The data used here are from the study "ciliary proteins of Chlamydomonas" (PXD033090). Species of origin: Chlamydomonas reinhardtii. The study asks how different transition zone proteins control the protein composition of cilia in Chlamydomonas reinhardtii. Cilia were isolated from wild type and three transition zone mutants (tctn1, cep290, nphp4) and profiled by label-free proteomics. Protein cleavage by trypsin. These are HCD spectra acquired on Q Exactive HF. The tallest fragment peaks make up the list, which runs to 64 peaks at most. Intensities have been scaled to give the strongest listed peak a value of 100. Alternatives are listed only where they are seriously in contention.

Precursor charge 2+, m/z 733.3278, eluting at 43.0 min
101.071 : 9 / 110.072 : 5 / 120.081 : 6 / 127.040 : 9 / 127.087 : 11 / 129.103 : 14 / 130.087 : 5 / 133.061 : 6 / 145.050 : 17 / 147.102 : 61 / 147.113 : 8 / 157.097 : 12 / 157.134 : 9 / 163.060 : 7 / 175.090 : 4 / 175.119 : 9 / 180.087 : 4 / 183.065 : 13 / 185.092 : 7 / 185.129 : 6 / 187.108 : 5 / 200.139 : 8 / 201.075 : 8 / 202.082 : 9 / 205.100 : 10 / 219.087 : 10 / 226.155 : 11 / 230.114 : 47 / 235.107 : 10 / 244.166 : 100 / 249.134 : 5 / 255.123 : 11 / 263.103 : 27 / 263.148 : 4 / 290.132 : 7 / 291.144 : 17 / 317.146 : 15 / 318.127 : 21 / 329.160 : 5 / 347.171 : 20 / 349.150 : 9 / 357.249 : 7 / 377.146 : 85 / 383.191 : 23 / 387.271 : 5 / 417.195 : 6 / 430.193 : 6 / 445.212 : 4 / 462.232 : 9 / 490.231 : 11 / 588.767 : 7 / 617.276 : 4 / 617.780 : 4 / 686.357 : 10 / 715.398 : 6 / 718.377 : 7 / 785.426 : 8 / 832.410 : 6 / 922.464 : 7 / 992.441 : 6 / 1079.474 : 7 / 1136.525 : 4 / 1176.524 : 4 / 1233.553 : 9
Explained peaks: y1+ = 175.119, a2+ = 205.100, y3+ = 387.271, y10++ = 588.767, y11++ = 617.276, y11++ isotope = 617.780, y6+ = 718.377, y7+ = 832.410, y8+ = 992.441, y9+ = 1079.474, y10+ = 1176.524, y11+ = 1233.553
Ranking:
  TMGPSC(cam)NSEDVLR - 90%
Precursor mass error: +5.0 ppm; Protein: Pyruvate kinase (CHLRE_05g234700v5, A0A2K3DST4); Neutral mass: 1464.641 Da; Peptide ends: one end was not made by the enzyme